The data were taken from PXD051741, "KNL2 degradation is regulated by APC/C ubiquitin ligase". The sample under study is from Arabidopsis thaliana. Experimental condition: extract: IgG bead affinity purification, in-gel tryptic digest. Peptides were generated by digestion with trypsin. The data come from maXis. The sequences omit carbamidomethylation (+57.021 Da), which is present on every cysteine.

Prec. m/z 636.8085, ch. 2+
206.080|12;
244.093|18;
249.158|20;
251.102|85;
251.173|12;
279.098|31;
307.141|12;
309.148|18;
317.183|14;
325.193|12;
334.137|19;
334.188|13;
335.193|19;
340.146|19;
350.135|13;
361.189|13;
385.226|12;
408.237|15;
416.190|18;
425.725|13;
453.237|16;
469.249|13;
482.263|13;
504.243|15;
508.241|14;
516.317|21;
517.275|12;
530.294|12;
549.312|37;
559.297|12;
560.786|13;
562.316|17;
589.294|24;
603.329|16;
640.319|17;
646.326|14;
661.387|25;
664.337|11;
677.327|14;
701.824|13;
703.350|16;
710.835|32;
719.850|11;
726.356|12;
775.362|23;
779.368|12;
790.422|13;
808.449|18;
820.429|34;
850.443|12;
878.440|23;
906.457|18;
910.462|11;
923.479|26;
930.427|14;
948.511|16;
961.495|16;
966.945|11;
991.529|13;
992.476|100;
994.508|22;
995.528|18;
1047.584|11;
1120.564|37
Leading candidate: DYADFVNLSTK
Probability: 0.99
Not ruled out: none close
Mods: none; Formula: C57H85N13O20; Calculated mass: 1271.6034 Da; Error: -0.7 ppm; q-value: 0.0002; Stretches of unproven order: D1-Y2, N7-L8, S9-K11
Ions assigned: a2 (251.10); b2 (279.10); y3-H2O (317.18); internal ADF (334.14); y3 (335.19); b3 (350.14); internal FVN (361.19); y8-H2O++ (453.24); y5 (562.32); y6 (661.39); y7 (808.45); y8-NH3 (906.46); y8 (923.48); y9 (994.51)